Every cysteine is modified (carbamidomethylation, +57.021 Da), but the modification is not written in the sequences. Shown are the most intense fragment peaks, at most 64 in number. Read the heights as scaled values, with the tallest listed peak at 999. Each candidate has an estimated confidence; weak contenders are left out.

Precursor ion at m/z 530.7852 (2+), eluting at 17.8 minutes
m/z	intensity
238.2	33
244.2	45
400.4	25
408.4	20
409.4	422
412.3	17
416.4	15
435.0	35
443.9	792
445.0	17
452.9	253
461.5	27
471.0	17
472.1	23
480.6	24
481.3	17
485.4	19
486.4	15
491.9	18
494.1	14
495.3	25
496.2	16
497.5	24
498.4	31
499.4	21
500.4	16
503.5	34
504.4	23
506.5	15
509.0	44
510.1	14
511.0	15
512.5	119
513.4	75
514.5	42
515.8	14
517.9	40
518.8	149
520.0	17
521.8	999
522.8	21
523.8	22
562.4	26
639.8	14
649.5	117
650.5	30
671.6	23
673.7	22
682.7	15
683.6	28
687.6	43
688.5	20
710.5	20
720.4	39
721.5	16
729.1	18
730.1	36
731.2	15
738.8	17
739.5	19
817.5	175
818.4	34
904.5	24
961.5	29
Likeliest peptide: VGSPASTSNIK (0.99)
Modifications: none
Monoisotopic mass: 1059.5560 Da
Mass error: -0.2 ppm
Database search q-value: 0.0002
Protein: Uncharacterized protein (A0A8W8LD80)
Order taken from the database: N9-K11
Annotation:
461.5 y4
562.4 y5
649.5 y6
720.4 y7
817.5 y8
409.4 y8++
904.5 y9
452.9 y9++
961.5 y10
244.2 b3
687.6 b8
443.9 y9-H2O++
521.8 precursor-H2O++
650.5 y6 isotope
688.5 b8 isotope
721.5 y7 isotope
818.4 y8 isotope

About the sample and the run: Material from Magallana gigas was analysed. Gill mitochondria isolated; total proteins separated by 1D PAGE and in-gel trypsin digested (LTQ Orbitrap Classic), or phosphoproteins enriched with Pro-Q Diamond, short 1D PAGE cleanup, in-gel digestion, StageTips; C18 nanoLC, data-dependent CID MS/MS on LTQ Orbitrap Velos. Conditions of this sample: material: gill mitochondria; extract: phosphoprotein-enriched mitochondrial proteins. The peptides result from digestion with trypsin. Fragmentation | CID. Fragment m/z values are accurate only to about 0.5.